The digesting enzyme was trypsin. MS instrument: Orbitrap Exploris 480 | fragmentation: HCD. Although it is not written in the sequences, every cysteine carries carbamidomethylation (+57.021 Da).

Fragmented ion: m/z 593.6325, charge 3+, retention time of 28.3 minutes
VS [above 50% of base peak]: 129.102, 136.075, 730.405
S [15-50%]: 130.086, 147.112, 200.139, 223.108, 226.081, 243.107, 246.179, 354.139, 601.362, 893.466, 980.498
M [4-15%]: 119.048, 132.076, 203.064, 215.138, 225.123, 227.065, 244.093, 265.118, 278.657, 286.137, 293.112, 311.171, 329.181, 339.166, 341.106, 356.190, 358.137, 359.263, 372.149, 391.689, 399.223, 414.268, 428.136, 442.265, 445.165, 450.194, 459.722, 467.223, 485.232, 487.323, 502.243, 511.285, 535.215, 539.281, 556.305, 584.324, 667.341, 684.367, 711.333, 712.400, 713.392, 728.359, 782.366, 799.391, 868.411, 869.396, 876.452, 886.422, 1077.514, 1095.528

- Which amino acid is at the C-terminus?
  That is lysine (K).

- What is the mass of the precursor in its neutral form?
  With 1.00728 as the proton mass, (m/z − 1.00728) × 3 = 1777.876 Da.

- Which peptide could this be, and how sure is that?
  - AKELNQDSYENQLVK	99%

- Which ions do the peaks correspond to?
  129.10  y1-18
130.09  y1-17
136.08  immonium Y
147.11  y1
200.14  b2
203.06  internal DS
243.11  internal NQ
244.09  internal QD
246.18  y2
265.12  internal YE-28
278.66  b5^2+
293.11  internal YE
311.17  b3-18
329.18  b3
354.14  internal ENQ-18
356.19  internal LNQ
358.14  internal NQD
359.26  y3
372.15  internal ENQ
391.69  b7-17^2+
414.27  a4
442.27  b4
445.17  internal NQDS
485.23  internal ELNQ
487.32  y4
535.22  internal YENQ
539.28  b5-17
556.31  b5
601.36  y5
667.34  b6-17
684.37  b6
712.40  y6-18
730.41  y6
782.37  b7-17
799.39  b7
868.41  b8-18
869.40  b8-17
876.45  y7-17
886.42  b8
893.47  y7
980.50  y8
1077.51  y9-18
1095.53  y9